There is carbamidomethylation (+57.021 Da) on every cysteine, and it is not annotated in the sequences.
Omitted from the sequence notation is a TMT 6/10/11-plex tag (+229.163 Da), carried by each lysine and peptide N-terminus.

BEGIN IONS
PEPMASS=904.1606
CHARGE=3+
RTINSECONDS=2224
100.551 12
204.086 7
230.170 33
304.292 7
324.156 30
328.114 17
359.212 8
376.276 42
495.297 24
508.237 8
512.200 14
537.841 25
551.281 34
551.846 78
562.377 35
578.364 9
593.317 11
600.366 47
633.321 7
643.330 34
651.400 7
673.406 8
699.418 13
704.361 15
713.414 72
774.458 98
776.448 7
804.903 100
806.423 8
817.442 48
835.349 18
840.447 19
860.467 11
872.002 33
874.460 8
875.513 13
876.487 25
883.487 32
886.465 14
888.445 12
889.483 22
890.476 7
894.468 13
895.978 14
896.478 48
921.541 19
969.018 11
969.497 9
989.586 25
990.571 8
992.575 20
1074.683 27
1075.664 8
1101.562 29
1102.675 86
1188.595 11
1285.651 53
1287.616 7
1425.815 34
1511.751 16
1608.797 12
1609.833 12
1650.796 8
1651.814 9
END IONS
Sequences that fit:
* KLECLPPEPSPDDPDSVK 0.99
PTMs: only the fixed ones; Formula: C111[13C]12H199N24[15N]3O38S; Precursor error: +3.5 ppm; Backbone bonds with an ion: 10 of 17; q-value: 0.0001; Neutral mass: 2709.460 Da
Peaks accounted for:
804.903 y13++
774.458 y5
1102.675 b5
713.414 b8++
1285.651 y10
600.366 b6++
376.276 y1
562.377 y3
1425.815 b8
643.330 y10++
551.281 y8++
230.170 whole tag
324.156 PPE internal
1101.562 y8
1074.683 a5
989.586 b4
495.297 b4++
889.483 y6
328.114 PDD internal
1511.751 y12
512.200 PSPDD internal
1608.797 y13
969.018 b13++
1188.595 y9
508.237 PPEPS internal

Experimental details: Taxon: Rattus norvegicus. Recorded for this sample: material: adenohypophysis; multiplexed conditions: negative control and GnRH (gonadorelin) treated. Enzymatic digestion was performed using trypsin. The mass spectrometer used was Q Exactive HF, with HCD as the fragmentation method.